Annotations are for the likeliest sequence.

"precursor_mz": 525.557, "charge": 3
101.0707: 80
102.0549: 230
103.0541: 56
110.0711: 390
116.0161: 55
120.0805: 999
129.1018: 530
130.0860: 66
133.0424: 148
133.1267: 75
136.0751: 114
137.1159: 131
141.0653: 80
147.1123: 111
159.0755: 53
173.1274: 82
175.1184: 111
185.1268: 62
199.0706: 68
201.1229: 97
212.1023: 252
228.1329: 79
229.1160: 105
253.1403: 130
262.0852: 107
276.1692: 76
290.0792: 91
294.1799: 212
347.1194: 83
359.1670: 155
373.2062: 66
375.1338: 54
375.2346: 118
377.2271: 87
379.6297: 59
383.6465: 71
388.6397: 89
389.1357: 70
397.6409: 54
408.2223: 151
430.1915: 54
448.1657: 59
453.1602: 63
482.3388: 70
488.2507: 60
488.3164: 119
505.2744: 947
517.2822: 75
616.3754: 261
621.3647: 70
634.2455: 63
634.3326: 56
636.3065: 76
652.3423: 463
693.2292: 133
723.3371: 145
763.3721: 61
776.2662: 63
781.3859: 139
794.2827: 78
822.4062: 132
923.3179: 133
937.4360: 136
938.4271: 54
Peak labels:
m/z 120.0805: F immonium
m/z 505.2744: y4
m/z 129.1018: y1-H2O
m/z 652.3423: y5
m/z 212.1023: PN internal
m/z 102.0549: E immonium
m/z 294.1799: y2
m/z 359.1670: FPN internal
m/z 408.2223: y3
m/z 133.0424: a1
m/z 781.3859: y6
m/z 693.2292: b5
m/z 923.3179: b7
m/z 253.1403: y4^2+
m/z 147.1123: y1
m/z 262.0852: a2
m/z 290.0792: b2
m/z 388.6397: b6-H2O^2+
m/z 347.1194: b5^2+
m/z 794.2827: b6
m/z 276.1692: y2-H2O
m/z 130.0860: y1-NH3
m/z 776.2662: b6-H2O
m/z 453.1602: b7-H2O^2+
m/z 763.3721: y6-H2O
m/z 488.2507: y4-NH3
m/z 397.6409: b6^2+
ID: C[Carbamidomethyl]EKC[Carbamidomethyl]DTEFPNFK
P(correct): 99%
Could also be: none in contention
Modifications: carbamidomethylation on C1 and carbamidomethylation on C4
Molecular formula: C67H99N17O23S2
Monoisotopic mass: 1573.6541 Da
Bond coverage: 8 of 11
Protein match: Replication protein A 70 kDa DNA-binding subunit (RPA1, P27694)
Protein's organism: Homo sapiens

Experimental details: The biological source of the sample is Homo sapiens. Cleaved with trypsin. Fragmentation used: HCD.